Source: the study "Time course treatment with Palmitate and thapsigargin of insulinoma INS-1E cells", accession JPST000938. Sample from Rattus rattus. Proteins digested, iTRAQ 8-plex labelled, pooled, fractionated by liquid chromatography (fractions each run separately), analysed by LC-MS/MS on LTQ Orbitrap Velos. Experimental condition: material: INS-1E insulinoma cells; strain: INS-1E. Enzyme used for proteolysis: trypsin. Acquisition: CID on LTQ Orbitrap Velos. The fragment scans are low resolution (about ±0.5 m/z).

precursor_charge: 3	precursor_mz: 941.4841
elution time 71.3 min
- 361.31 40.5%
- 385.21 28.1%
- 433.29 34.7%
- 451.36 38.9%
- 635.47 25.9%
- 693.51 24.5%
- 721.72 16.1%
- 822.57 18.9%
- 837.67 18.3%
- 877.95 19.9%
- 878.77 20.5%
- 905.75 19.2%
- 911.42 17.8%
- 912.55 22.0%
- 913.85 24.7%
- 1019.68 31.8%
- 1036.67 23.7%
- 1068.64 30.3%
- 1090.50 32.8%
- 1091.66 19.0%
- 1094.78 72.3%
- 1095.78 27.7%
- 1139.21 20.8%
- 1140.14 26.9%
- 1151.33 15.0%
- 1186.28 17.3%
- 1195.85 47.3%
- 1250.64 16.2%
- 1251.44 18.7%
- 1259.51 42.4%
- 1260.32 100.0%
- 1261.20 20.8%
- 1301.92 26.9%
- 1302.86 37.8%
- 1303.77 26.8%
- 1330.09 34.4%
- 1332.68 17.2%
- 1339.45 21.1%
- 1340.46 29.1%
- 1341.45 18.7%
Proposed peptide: [+304.2054]-QIFETIYYGALEASC[+57.0215]DLAK[+304.2054] with a sodium ion in place of a proton (+21.982 Da) (unlocalised)
Certainty: probable
Protein: Ribonucleoside-diphosphate reductase (Rrm1, A0A8I5Y915)
Observed mass: 2821.430 Da
Peak identities:
| m/z | ion |
|---|---|
| 1094.78 | b16²⁺ |
| 1195.85 | y18²⁺ |
| 451.36 | y1 |
| 433.29 | b1 |
| 1068.64 | y7 |
| 635.47 | y3 |
| 913.85 | b13²⁺ |
| 693.51 | b3 |
| 1036.67 | b6 |
| 1139.21 | y17²⁺ |
| 877.95 | b12²⁺ |
| 822.57 | b4 |
| 1332.68 | y9 |
| 1151.33 | b17²⁺ |